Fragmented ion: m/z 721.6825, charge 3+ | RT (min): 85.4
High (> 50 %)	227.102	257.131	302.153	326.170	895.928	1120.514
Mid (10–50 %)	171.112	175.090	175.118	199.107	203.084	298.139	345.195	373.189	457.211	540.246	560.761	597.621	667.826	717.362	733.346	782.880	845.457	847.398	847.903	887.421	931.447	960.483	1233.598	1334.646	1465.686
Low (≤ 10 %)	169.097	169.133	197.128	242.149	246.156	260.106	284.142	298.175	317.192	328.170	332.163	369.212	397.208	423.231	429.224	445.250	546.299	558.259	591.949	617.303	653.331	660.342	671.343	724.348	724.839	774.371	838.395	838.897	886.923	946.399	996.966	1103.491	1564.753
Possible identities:
1) GLMAPEVMTLC[Carbamidomethyl]DKGNTQAAR | 99%
Chemical formula: C88H151N27O30S3
Monoisotopic mass: 2162.0282 Da
Mass error: -1.2 ppm
Bonds covered: 18 of 19
Protein: Isobutyryl-CoA dehydrogenase (SPO0693, Q5LVK7)
Residues: 139-158
Order not fixed by the main ion series: G1-L2
Labelled peaks: 175.118 is y1+, 246.156 is y2+, 317.192 is y3+, 445.250 is y4+, 546.299 is y5+, 660.342 is y6+, 717.362 is y7+, 845.457 is y8+, 423.231 is y8++, 960.483 is y9+, 1120.514 is y10+, 560.761 is y10++, 1233.598 is y11+, 617.303 is y11++, 1334.646 is y12+, 667.826 is y12++, 1465.686 is y13+, 733.346 is y13++, 1564.753 is y14+, 782.880 is y14++, 847.398 is y15++, 895.928 is y16++, 931.447 is y17++, 996.966 is y18++, 171.112 is b2+, 302.153 is b3+, 373.189 is b4+, 1103.491 is y10-NH3+, 724.348 is y13-H2O++, 724.839 is y13-NH3++, 774.371 is y14-NH3++, 838.395 is y15-H2O++, 886.923 is y16-H2O++, 887.421 is y16-NH3++, 284.142 is b3-H2O+, 345.195 is a4+, 169.097 is internal AP, 175.090 is internal MA-CO, 199.107 is internal PE-CO, 203.084 is internal MA, 227.102 is internal PE, 298.139 is internal APE, 326.170 is internal PEV, 332.163 is internal VMT, 397.208 is internal APEV, 457.211 is internal PEVM, 558.259 is internal PEVMT, 671.343 is internal PEVMTL, 838.897 is y15-H2O++ iso1, 847.903 is y15++ iso1

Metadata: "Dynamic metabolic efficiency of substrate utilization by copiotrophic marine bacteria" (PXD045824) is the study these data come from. Species listed for the study: Alteromonas macleodii and Ruegeria pomeroyi DSS-3. Two copiotrophic marine bacteria, Ruegeria pomeroyi DSS-3 and Alteromonas macleodii MIT1002, were grown in batch culture on glucose, acetate, or both at equal carbon equivalents. Growth, uptake, respiration and gene and protein expression were followed through the growth cycle to understand determinants of bacterial growth and carbon use efficiency. Proteomes of biological triplicates were measured by label-free LC-MS/MS. Sample conditions: strain: DSS-3; material: cells; medium: acetate. Enzyme used for proteolysis: trypsin. Data acquired on Orbitrap Fusion.